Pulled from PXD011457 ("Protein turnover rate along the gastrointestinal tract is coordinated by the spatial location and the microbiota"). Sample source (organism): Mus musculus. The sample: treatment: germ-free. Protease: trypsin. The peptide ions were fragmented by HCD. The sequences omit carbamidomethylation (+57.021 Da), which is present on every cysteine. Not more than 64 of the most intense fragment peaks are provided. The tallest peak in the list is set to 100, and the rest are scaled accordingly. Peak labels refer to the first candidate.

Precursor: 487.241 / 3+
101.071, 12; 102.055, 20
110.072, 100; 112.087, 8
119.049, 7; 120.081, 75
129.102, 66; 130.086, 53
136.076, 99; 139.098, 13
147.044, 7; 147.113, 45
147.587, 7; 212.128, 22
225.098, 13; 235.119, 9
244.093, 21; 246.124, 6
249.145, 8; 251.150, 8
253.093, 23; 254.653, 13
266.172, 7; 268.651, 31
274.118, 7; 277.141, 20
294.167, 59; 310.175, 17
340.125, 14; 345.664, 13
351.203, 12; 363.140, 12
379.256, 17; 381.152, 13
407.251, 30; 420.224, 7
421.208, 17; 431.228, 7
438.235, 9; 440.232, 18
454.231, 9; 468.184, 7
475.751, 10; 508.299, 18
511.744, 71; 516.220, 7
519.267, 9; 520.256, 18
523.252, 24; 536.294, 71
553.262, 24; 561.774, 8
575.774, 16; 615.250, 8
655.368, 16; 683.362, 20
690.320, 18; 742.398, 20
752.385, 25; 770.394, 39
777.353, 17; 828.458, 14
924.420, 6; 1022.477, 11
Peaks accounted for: 147.113 y1; 310.175 y2; 438.235 y3; 553.262 y4; 690.320 y5; 345.664 y5++; 777.353 y6; 924.420 y7; 294.167 b2; 147.587 b2++; 407.251 b3; 536.294 b4; 268.651 b4++; 683.362 b5; 770.394 b6; 454.231 b7++; 1022.477 b8; 511.744 b8++; 575.774 b9++; 129.102 y1-H2O; 130.086 y1-NH3; 420.224 y3-H2O; 421.208 y3-NH3; 277.141 b2-NH3; 519.267 b4-NH3; 752.385 b6-H2O; 266.172 a2; 379.256 a3; 508.299 a4; 655.368 a5; 742.398 a6; 225.098 internal-SH; 244.093 internal-DQ; 251.150 internal-HL; 253.093 internal-HD; 340.125 internal-SHD; 381.152 internal-HDQ; 468.184 internal-SHDQ; 101.071 immonium Q; 102.055 immonium E; 110.072 immonium H; 112.087 immonium R-NH3; 120.081 immonium F; 136.076 immonium Y
Proposed peptide: RHLEFSHDQYK [99%]
Modifications: none
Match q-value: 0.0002
Organism: Mus musculus